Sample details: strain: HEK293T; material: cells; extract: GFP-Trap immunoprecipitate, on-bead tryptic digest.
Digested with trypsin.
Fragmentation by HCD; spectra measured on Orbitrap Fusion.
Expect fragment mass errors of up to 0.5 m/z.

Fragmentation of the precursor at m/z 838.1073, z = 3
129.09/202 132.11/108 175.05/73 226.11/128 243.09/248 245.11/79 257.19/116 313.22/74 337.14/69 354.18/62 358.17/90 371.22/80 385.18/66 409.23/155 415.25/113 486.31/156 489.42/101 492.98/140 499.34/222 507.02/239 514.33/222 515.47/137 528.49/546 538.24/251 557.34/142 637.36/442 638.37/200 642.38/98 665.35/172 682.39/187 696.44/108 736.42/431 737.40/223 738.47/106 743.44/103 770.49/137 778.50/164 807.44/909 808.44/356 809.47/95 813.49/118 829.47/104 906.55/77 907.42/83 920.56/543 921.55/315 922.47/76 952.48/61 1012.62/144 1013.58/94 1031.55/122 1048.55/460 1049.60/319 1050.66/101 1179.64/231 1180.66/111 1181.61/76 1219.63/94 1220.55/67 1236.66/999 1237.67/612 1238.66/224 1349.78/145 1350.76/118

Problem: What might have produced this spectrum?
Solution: NQKKPFLGVC(triox)LGMQLAVVEFSR
Probability correct: 90%

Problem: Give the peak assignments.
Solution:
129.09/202 [?] 132.11/108 [?] 175.05/73 [y1] 226.11/128 [b2-NH3] 243.09/248 [b2] 245.11/79 [y2-NH3] 257.19/116 [?] 313.22/74 [?] 337.14/69 [?] 354.18/62 [b3-NH3] 358.17/90 [?] 371.22/80 [b3] 385.18/66 [?] 409.23/155 [y3] 415.25/113 [?] 486.31/156 [?] 489.42/101 [?] 492.98/140 [?] 499.34/222 [b4] 507.02/239 [b9++] 514.33/222 [?] 515.47/137 [?] 528.49/546 [?] 538.24/251 [y4] 557.34/142 [?] 637.36/442 [y5] 638.37/200 [y5 M+1] 642.38/98 [?] 665.35/172 [?] 682.39/187 [?] 696.44/108 [?] 736.42/431 [y6] 737.40/223 [y6 M+1] 738.47/106 [?] 743.44/103 [b6] 770.49/137 [?] 778.50/164 [?] 807.44/909 [y7] 808.44/356 [y7 M+1] 809.47/95 [?] 813.49/118 [?] 829.47/104 [?] 906.55/77 [?] 907.42/83 [?] 920.56/543 [y8] 921.55/315 [y8 M+1] 922.47/76 [?] 952.48/61 [?] 1012.62/144 [b9] 1013.58/94 [b9 M+1] 1031.55/122 [y9-NH3] 1048.55/460 [y9] 1049.60/319 [y9 M+1] 1050.66/101 [?] 1179.64/231 [y10] 1180.66/111 [y10 M+1] 1181.61/76 [?] 1219.63/94 [y11-NH3] 1220.55/67 [y11-NH3 M+1] 1236.66/999 [y11] 1237.67/612 [y11 M+1] 1238.66/224 [?] 1349.78/145 [y12] 1350.76/118 [y12 M+1]

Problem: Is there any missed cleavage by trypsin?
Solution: Count: 1. Location: after K3.

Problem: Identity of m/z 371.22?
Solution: The m/z 371.22 peak is b3, meaning the first 3 residues (NQK), charge 1+.

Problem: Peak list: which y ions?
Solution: y1, y3, y4, y5, y6, y7, y8, y9, y10, y11 and y12.